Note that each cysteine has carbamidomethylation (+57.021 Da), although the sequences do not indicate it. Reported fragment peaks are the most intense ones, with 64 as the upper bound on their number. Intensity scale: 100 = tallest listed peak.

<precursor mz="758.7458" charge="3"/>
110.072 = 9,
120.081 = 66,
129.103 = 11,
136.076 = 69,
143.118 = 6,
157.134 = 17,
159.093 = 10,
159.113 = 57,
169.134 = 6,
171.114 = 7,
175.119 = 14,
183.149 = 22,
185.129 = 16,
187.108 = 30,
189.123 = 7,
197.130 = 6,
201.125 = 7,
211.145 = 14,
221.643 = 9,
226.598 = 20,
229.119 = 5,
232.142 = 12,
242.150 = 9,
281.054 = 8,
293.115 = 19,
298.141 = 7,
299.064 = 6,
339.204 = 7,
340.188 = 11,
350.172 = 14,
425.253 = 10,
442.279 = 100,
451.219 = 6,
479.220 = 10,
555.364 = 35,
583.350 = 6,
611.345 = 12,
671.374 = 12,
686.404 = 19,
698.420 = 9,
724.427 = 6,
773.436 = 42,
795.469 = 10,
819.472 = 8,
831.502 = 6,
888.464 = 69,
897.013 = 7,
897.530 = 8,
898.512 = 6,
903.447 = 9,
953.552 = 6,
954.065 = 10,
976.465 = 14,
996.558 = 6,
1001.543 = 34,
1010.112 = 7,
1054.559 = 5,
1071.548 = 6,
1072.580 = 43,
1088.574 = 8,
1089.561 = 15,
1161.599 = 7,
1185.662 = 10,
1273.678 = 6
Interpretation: SVYEPLQ[+0.9840]TGLIAIDSMIPIGR
P(correct): 90%
Modifications: deamidation on Q7
Formula: C102H168N24O32S
Theoretical neutral mass: 2273.1977 Da
Precursor error: +7.8 ppm
Explained intensity: 70%
Bonds covered: 14 of 20
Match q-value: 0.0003
Protein's organism: Arabidopsis thaliana
Precursor neutral mass: 2273.216 Da
Residues the ladder does not order: S1-V2, P5-G9, P18-I19
Annotated peaks: 442.279 y4, 888.464 y8, 136.076 Y immonium, 159.113 a2, 1072.580 y10, 773.436 y7, 555.364 y5, 1001.543 y9, 187.108 b2, 183.149 internal PL-CO, 686.404 y6, 293.115 internal YE, 157.134 internal IA-CO, 185.129 internal IA, 976.465 b9, 175.119 y1, 211.145 internal PL, 350.172 b3, 232.142 y2, 611.345 internal PLQ[+0.9840]TGL, 340.188 internal EPL, 425.253 y4-NH3, 1185.662 y11, 479.220 b4, 221.643 y4 2+, 201.125 internal ID-CO, 171.114 internal GL, 451.219 a4, 1071.548 b10-H2O, 1273.678 b12, 143.118 internal GL-CO, 898.512 y17 2+, 229.119 internal ID

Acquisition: The specimen is from Arabidopsis thaliana. Sample details: strain: Col-0; genotype: wild type; treatment: 15N metabolic labelling. Peptides were generated by digestion with trypsin. MS2 spectra: HCD, acquired on Orbitrap Exploris 240.